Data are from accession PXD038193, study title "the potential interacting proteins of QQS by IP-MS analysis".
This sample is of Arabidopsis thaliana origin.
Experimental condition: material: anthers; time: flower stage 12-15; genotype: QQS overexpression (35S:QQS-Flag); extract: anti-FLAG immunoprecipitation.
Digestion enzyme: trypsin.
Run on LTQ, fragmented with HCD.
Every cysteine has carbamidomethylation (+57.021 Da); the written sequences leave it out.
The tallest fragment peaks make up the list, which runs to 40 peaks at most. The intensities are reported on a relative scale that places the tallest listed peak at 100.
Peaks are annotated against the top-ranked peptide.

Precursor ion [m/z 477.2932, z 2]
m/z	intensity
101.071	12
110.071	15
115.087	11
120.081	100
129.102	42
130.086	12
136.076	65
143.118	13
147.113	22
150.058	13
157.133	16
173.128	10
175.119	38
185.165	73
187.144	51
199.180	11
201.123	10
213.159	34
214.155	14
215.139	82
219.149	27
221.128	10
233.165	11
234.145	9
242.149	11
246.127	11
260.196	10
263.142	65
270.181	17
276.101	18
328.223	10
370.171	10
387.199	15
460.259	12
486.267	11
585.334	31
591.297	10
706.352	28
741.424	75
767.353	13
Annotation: y1 175.119, y3 387.199, y4 486.267, y5 585.334, y7 741.424, b2 213.159, b3 270.181, y3-NH3 370.171, a2 185.165
Sequence: LVGVVVPDR (99%)
Calculated mass: 952.5706 Da; Precursor error: +1.3 ppm; Explained intensity: 29%; Cleavages seen: 6 of 8; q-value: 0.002; Measured neutral mass: 952.572 Da; Residues the ladder does not order: L1-V2, P7-D8